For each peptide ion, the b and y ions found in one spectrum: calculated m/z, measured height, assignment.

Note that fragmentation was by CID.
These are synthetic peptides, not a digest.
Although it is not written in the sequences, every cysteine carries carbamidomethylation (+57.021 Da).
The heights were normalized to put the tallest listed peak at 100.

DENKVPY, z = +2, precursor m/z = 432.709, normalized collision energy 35
182.081	4	y1+
245.077	14	b2+
279.134	100	y2+
342.172	15	b6++
359.120	1	b3+
378.202	4	y3+
487.215	20	b4+
506.297	3	y4+
586.283	77	b5+
620.340	25	y5+
683.336	4	b6+

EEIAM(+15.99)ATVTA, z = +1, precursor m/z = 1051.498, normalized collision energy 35
443.214	3	b4+
462.256	3	y5+
590.249	2	b5+
609.291	3	y6+
661.286	8	b6+
680.328	5	y7+
762.334	15	b7+
861.402	100	b8+
962.450	38	b9+

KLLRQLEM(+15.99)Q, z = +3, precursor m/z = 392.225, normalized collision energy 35
147.076	2	y1+
294.112	2	y2+
376.761	14	b6++
441.282	40	b7++
514.800	100	b8++
523.787	3	y8++

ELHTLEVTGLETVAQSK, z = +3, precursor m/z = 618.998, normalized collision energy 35
234.145	11	y2+
243.134	1	b2+
317.182	3	y6++
362.203	29	y3+
380.193	1	b3+
381.703	4	y7++
411.721	3	b7++
433.241	100	y4+
438.245	8	y8++
462.245	15	b8++
466.756	6	y9++
490.756	19	b9++
517.280	10	y10++
532.309	33	y5+
547.298	62	b10++
566.814	6	y11++
594.325	6	b5+
611.819	26	b11++
633.357	71	y6+
662.343	47	b12++
687.877	3	y13++
711.877	74	b13++
723.367	8	b6+
738.401	29	y14++
747.396	67	b14++
762.399	54	y7+
811.425	57	b15++
822.436	25	b7+
854.941	17	b16++
863.473	4	y16++
875.483	4	y8+
923.483	15	b8+
932.505	7	y9+
980.505	18	b9+
1033.552	4	y10+
1093.589	7	b10+
1222.631	1	b11+

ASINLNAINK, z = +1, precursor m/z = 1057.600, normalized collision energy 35
374.240	13	y3+
386.203	7	b4+
445.277	48	y4+
499.287	29	b5+
559.320	62	y5+
613.330	20	b6+
672.404	44	y6+
684.367	100	b7+
786.447	81	y7+
797.452	76	b8+
899.531	38	y8+
911.495	29	b9+
986.563	7	y9+

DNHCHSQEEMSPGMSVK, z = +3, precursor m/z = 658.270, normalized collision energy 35
230.077	2	b2+
246.181	3	y2+
261.141	2	y5++
309.668	5	y6++
332.616	5	b5++
333.213	5	y3+
353.184	6	y7++
367.136	6	b3+
376.132	10	b6++
418.704	3	y8++
440.162	16	b7++
464.254	3	y4+
483.225	3	y9++
504.683	38	b8++
521.275	13	y5+
527.167	11	b4+
547.746	5	y10++
569.204	95	b9++
611.776	11	y11++
618.328	71	y6+
634.725	40	b10++
664.226	6	b5+
678.241	30	b11++
705.360	57	y7+
723.821	11	y13++
751.258	14	b6+
755.278	11	b13++
803.837	17	y14++
820.798	6	b14++
836.400	51	y8+
864.314	100	b15++
872.366	24	y15++
879.316	11	b7+
913.848	27	b16++
929.387	3	y16++
965.443	22	y9+
1008.359	3	b8+
1094.486	21	y10+
1137.401	3	b9+
1222.544	2	y11+

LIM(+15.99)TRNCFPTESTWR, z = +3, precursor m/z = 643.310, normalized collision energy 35
227.175	6	b2+
275.143	2	y4++
339.664	1	y5++
361.198	2	y2+
373.205	2	b6++
374.211	4	b3+
390.188	1	y6++
438.714	45	y7++
453.220	13	b7++
462.246	6	y3+
475.258	2	b4+
512.248	44	y8++
526.754	56	b8++
549.278	15	y4+
575.281	6	b9++
592.264	4	y9++
625.805	27	b10++
631.360	41	b5+
649.285	1	y10++
678.321	14	y5+
690.326	6	b11++
727.336	7	y11++
733.842	3	b12++
745.403	7	b6+
777.860	10	y12++
779.368	15	y6+
784.366	4	b13++
851.377	89	y13++
876.421	100	y7+
877.405	31	b14++
905.433	6	b7+
907.919	4	y14++
1023.489	5	y8+
1052.502	25	b8+

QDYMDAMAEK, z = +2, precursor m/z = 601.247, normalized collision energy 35
244.093	7	b2+
276.155	7	y2+
347.193	33	y3+
407.156	13	b3+
478.233	40	y4+
479.704	20	y8++
549.270	60	y5+
664.297	100	y6+
795.338	40	y7+
926.338	7	b8+
958.401	40	y8+

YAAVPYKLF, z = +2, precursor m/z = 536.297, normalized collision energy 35
166.086	33	y1+
235.108	75	b2+
279.170	8	y2+
285.668	4	y4++
306.145	29	b3+
334.194	6	y5++
383.729	6	y6++
397.216	18	b7++
405.213	53	b4+
407.265	5	y3+
419.247	4	y7++
453.758	51	b8++
454.766	71	y8++
502.266	8	b5+
570.329	52	y4+
665.329	4	b6+
667.381	100	y5+
766.450	8	y6+
793.424	16	b7+
837.487	14	y7+
906.508	52	b8+
908.524	33	y8+

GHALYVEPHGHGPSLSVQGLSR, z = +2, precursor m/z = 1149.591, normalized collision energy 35
379.209	2	b4+
432.257	3	y4+
542.272	8	b5+
560.315	2	y5+
641.341	8	b6+
659.383	2	y6+
746.416	15	y7+
764.903	6	y15++
770.383	24	b7+
820.402	1	b16++
859.500	3	y8+
867.436	2	b8+
878.958	2	y17++
933.966	1	b18++
946.532	2	y9+
960.490	9	y18++
1004.495	10	b9+
1017.032	28	y19++
1019.019	2	b20++
1043.584	17	y10+
1052.550	15	y20++
1061.516	9	b10+
1062.535	2	b21++
1100.606	34	y11+
1121.080	3	y21++
1198.575	16	b11+
1237.665	14	y12+
1255.597	10	b12+
1294.686	20	y13+
1431.745	5	y14+
1528.798	100	y15+
1552.766	6	b15+
1639.798	7	b16+
1657.840	26	y16+
1738.866	6	b17+
1756.909	9	y17+
1866.925	3	b18+
1919.972	7	y18+

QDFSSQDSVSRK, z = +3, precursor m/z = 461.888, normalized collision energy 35
195.627	1	y3++
244.093	5	b2+
245.161	3	y4++
288.677	25	y5++
346.190	18	y6++
390.246	14	y3+
391.161	3	b3+
410.220	16	y7++
453.736	54	y8++
489.314	11	y4+
497.252	100	y9++
570.786	39	y10++
576.346	7	y5+
619.276	5	b11++
628.299	11	y11++
691.373	8	y6+
808.311	1	b7+

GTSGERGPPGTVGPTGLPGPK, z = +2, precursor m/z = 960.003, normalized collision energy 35
301.187	4	y3+
398.240	80	y4+
511.324	3	y5+
512.295	1	y11++
568.345	9	y6+
588.274	12	b6+
589.332	4	y13++
637.859	2	y14++
645.295	9	b7+
666.370	1	y15++
669.393	3	y7+
704.844	3	b16++
742.348	6	b8+
744.420	22	y16++
761.386	6	b17++
766.446	12	y8+
809.913	3	b18++
823.467	30	y9+
837.452	10	y18++
838.424	4	b19++
839.401	4	b9+
880.968	4	y19++
886.950	3	b20++
896.422	15	b10+
922.536	11	y10+
931.492	6	y20++
997.470	8	b11+
1023.583	4	y11+
1080.605	4	y12+
1096.538	27	b12+
1153.560	14	b13+
1177.658	6	y13+
1250.612	1	b14+
1274.710	11	y14+
1331.732	17	y15+
1351.660	7	b15+
1408.682	8	b16+
1487.833	2	y16+
1521.766	100	b17+
1675.840	8	b19+

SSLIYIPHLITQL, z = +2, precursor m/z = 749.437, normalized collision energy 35
260.160	3	y2+
288.155	10	b3+
361.208	14	y3+
401.239	21	b4+
474.292	2	y4+
512.795	1	b9++
549.321	3	y9++
564.303	30	b5+
569.337	4	b10++
587.376	3	y5+
605.863	13	y10++
619.861	12	b11++
662.405	17	y11++
677.387	44	b6+
683.890	73	b12++
724.435	4	y6+
821.488	100	y7+
911.499	2	b8+
934.572	55	y8+
1024.583	5	b9+
1097.635	94	y9+
1137.667	53	b10+
1210.719	14	y10+
1238.714	18	b11+
1366.773	2	b12+

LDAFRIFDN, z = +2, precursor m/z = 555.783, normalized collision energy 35
229.118	29	b2+
248.088	23	y2+
300.155	12	b3+
302.166	21	b5++
332.674	4	y5++
358.708	100	b6++
395.156	25	y3+
432.242	6	b7++
441.727	27	y7++
447.224	6	b4+
489.756	17	b8++
499.241	12	y8++
508.240	19	y4+
603.325	21	b5+
664.341	29	y5+
716.409	50	b6+
811.410	27	y6+
863.477	67	b7+
882.447	65	y7+
978.504	50	b8+
997.474	12	y8+